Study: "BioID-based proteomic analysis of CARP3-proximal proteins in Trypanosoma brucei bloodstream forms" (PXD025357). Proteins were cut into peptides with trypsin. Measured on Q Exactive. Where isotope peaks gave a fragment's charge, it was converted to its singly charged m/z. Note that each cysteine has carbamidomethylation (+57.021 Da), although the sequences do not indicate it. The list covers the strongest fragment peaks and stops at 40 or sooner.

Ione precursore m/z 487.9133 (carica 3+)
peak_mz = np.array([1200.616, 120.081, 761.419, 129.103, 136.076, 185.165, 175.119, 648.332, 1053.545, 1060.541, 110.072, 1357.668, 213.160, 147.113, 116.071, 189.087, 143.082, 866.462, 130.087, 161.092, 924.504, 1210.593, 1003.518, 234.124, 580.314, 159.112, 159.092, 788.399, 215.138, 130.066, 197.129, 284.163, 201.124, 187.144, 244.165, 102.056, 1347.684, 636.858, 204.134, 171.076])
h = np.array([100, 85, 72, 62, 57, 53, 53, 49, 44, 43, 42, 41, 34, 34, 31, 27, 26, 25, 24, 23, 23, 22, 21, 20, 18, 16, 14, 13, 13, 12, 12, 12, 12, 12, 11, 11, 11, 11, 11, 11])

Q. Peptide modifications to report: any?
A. None.

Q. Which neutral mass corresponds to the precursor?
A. Using (m/z − 1.00728) × 3, the mass is 1460.718 Da.

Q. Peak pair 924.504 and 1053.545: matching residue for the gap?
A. The peaks are 129.041 apart, matching glutamate (E) with residue mass 129.043.

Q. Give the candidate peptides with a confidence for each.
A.
1. NFFEHDREVLR, probability 99%

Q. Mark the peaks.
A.
102.056 immonium E
110.072 immonium H
120.081 immonium F
175.119 y1
234.124 a2
924.504 y7
1053.545 y8
1200.616 y9
1347.684 y10

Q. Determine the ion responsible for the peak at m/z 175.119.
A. m/z 175.119 corresponds to y1, i.e. the last residue (R), charge 1+.

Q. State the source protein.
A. Rib72 protein-like protein (Tb10.6k15.2920, Q38AJ5), residues 240 to 250.